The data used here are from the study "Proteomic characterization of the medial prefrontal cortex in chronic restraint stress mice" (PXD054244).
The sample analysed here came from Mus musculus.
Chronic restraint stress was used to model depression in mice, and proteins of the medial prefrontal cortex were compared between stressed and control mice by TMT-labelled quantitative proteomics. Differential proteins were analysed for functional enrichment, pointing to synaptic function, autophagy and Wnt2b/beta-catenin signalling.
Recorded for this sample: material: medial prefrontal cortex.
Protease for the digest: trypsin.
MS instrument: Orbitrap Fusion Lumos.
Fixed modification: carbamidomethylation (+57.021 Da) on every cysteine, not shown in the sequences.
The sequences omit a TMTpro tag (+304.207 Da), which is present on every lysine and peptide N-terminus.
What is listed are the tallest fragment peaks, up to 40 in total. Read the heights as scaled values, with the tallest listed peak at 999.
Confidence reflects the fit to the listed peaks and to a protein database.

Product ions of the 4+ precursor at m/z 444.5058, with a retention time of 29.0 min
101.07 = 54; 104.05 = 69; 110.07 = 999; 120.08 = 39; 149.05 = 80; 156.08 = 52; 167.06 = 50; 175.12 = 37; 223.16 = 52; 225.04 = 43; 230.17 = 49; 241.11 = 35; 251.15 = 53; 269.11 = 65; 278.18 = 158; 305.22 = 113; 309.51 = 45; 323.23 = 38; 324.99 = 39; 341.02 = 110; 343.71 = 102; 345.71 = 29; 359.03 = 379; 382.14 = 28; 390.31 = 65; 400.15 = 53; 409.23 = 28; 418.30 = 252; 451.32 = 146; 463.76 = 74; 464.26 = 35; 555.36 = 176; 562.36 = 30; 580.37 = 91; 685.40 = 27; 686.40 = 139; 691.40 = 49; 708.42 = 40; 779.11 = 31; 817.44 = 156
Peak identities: 101.07 [immonium Q], 104.05 [immonium M], 110.07 [immonium H], 223.16 [int. HI-CO], 241.11 [int. HM-CO], 251.15 [int. HI], 269.11 [int. HM], 278.18 [b(2)^2], 305.22 [whole tag], 343.71 [b(3)^2], 345.71 [y(3)-H2O^2], 390.31 [a(1)], 400.15 [int. HMM], 409.23 [b(4)^2], 418.30 [b(1)], 451.32 [y(1)], 555.36 [b(2)], 562.36 [y(2)-H2O], 580.37 [y(2)], 686.40 [b(3)], 691.40 [y(3)-NH3], 708.42 [y(3)], 817.44 [b(4)]
Rank 1: LHMMHIQEK
Confidence in the match: secure
Modified residues: only the fixed ones; Molecular formula: C66[13C]14H133N17[15N]4O19S2; Theoretical neutral mass: 1773.9879 Da; Mass error: +3.5 ppm; Backbone bonds with an ion: 7 of 8; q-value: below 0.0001; Protein: Ephrin type-A receptor 6 (Epha6, Q62413); Residues the ladder does not order: H5-I6